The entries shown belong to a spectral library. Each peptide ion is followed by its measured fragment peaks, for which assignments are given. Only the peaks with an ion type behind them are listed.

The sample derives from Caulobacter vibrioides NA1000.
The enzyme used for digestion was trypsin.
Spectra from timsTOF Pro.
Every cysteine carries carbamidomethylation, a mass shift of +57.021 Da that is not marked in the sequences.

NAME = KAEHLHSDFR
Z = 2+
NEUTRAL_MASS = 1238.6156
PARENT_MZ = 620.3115
peak_mz 322.1886 h 106 label y2 | peak_mz 466.2394 h 13 label b4 | peak_mz 520.7480 h 22 label y8²⁺ | peak_mz 524.2409 h 23 label y4 | peak_mz 547.2635 h 12 label y9-H2O²⁺ |
peak_mz 556.2628 h 65 label y9²⁺ | peak_mz 611.8035 h 62 label precursor-NH3²⁺ | peak_mz 644.2738 h 15 label y5-NH3 | peak_mz 661.3008 h 123 label y5 | peak_mz 688.3830 h 10 label a6 |
peak_mz 716.3834 h 18 label b6 | peak_mz 774.3849 h 34 label y6 | peak_mz 911.4449 h 59 label y7 | peak_mz 918.4395 h 105 label b8 | peak_mz 1111.5165 h 25 label y9 |
peak_mz 1239.6191 h 1000 label precursor
Est. probability: 99%